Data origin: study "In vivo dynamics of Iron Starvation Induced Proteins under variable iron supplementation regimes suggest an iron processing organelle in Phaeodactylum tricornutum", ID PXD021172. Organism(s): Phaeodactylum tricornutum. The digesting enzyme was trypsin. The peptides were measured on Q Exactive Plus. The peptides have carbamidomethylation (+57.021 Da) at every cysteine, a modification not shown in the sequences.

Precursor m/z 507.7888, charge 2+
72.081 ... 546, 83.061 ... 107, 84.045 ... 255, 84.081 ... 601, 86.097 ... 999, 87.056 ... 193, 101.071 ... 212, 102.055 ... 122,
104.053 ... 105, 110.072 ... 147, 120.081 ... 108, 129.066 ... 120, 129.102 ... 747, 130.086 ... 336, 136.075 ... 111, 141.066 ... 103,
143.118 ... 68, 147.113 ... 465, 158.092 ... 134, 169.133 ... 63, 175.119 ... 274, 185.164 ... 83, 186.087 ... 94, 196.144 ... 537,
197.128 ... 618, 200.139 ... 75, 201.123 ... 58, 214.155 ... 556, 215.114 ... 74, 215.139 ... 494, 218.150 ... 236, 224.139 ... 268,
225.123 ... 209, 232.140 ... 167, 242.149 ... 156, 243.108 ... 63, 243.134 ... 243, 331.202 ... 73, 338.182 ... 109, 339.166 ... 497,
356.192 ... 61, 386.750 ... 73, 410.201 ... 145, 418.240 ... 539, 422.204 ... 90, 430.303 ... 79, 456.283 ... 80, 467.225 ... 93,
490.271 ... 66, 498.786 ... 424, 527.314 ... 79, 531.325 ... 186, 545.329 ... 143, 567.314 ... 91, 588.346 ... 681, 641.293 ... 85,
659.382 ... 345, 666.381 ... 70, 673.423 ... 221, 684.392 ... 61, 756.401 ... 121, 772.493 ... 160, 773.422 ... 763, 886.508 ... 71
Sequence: QLNAGISVGR [0.99]
PTMs: none | Elemental formula: C42H75N15O14 | Calculated monoisotopic mass: 1013.5618 Da | Mass error: +1.2 ppm | Intensity explained: 56% | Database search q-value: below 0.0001 | Measured neutral mass: 1013.563 Da
Labelled peaks: 72.081 -> immonium V | 84.045 -> immonium Q-NH3 | 86.097 -> immonium L/I | 87.056 -> immonium N | 101.071 -> a1 | 129.066 -> AG internal | 158.092 -> y1-NH3 | 175.119 -> y1 | 186.087 -> NA internal | 201.123 -> IS internal | 214.155 -> a2 | 215.114 -> y2-NH3 | 224.139 -> b2-H2O | 225.123 -> b2-NH3 | 232.140 -> y2 | 242.149 -> b2 | 243.108 -> NAG internal | 338.182 -> b3-H2O | 339.166 -> b3-NH3 | 356.192 -> b3 | 410.201 -> b4-NH3 | 418.240 -> y4 | 467.225 -> b5-NH3 | 498.786 -> precursor-H2O++ | 531.325 -> y5 | 588.346 -> y6 | 659.382 -> y7 | 756.401 -> y8-NH3 | 773.422 -> y8 | 886.508 -> y9